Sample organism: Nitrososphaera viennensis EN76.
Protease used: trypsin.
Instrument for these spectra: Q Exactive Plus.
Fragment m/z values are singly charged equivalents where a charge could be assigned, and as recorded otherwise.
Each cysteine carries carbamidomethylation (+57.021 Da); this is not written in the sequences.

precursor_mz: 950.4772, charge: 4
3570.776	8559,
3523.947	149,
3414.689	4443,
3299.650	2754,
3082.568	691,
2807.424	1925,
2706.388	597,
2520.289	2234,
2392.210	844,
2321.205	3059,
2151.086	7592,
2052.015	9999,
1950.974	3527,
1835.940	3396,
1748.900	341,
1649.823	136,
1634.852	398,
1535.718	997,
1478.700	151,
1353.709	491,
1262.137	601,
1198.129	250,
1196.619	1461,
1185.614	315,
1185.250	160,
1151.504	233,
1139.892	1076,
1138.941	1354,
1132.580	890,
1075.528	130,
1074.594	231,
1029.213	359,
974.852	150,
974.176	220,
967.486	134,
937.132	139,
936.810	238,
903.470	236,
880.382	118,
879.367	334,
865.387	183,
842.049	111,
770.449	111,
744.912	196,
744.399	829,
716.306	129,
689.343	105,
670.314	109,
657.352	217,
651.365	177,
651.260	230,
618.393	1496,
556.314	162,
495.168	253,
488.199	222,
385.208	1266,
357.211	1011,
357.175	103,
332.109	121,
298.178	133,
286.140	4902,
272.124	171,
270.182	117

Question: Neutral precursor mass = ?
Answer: Subtract 1.00728 from the m/z and multiply the result by 4: 3797.880 Da.

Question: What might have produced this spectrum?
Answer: DIGVDSEYLTGKEAGIVTDSNFGEARPLMDTTKLR (prob. 99%)

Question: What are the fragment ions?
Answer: 270.182 -> int IGV | 272.124 -> int GVD | 286.140 -> b_3 | 332.109 -> int DSE | 357.211 -> a_4 | 385.208 -> b_4 | 495.168 -> int DSEY | 618.393 -> y_5 | 651.365 -> y_11 2+ | 716.306 -> b_7 | 744.399 -> y_13 2+ | 879.367 -> b_8 | 967.486 -> y_17-NH3 2+ | 974.176 -> y_27 3+ | 1074.594 -> y_9 | 1132.580 -> y_20 2+ | 1196.619 -> y_22 2+ | 1353.709 -> y_25 2+ | 1478.700 -> b_14 | 1535.718 -> b_15 | 1634.852 -> y_14 | 1748.900 -> y_15 | 1835.940 -> y_16 | 1950.974 -> y_17 | 2052.015 -> y_18 | 2151.086 -> y_19 | 2321.205 -> y_21 | 2392.210 -> y_22 | 2706.388 -> y_25 | 2807.424 -> y_26 | 3299.650 -> y_30 | 3414.689 -> y_31 | 3570.776 -> y_33

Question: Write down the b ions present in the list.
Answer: b3, b4, b7, b8, b14 and b15.

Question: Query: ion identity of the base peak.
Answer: The identity of the m/z 2052.015 peak is y_18: the last 18 residues (TDSNFGEARPLMDTTKLR), charge 1+.

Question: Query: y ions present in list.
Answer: y5, y9, y11, y13, y14, y15, y16, y17, y18, y19, y20, y21, y22, y25, y26, y27, y30, y31 and y33.